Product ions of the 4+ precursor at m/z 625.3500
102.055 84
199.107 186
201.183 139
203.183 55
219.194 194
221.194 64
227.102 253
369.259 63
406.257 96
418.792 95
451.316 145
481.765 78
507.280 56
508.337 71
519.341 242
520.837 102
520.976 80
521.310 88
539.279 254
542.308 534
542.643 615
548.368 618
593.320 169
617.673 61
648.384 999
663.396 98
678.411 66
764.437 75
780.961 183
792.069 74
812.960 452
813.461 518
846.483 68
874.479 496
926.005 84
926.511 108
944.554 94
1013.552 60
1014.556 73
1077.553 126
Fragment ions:
451.316 y1 +K[+304.2054]
548.368 y2 +P
663.396 y3 +D
678.411 y6(2+) +M[+15.9949]LK[+304.2054]
764.437 y8(2+) +GD
812.960 y9(2+) +P
542.308 y9(3+)
926.005 y11(2+) +PE
617.673 y11(3+)
406.257 b1 +[+304.2054]-T
519.341 b2 +L
648.384 b3 +E
874.479 b5 +PE
780.961 y9-CH4SO(2+)
846.483 a5
199.107 EP-CO internal
227.102 EP internal
102.055 imm. E
542.643 y9(3+) isotope
813.461 y9(2+) isotope
926.511 y11(2+) isotope
Sequences that fit:
* [+304.2054]-TLEPEPGDM[+15.9949]LK[+304.2054]DPK[+304.2054] | very strong
Mods: an iTRAQ 8-plex tag on the N-terminus, oxidation on M9, an iTRAQ 8-plex tag on K11 and an iTRAQ 8-plex tag on K14; Formula: C89[13C]21H184N25[15N]3O34S; Calculated monoisotopic mass: 2497.3866 Da; Share of listed intensity explained: 76%; Bond coverage: 9 of 13; Measured neutral mass: 2497.371 Da; Residues the ladder does not order: P4-E5, G7-D8, M9-K11

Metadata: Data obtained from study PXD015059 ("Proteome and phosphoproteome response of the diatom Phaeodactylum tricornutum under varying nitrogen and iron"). The sample was obtained from Phaeodactylum tricornutum. Sample conditions: material: cells; fraction: fraction 3. Note that the instrument was LTQ Orbitrap Velos.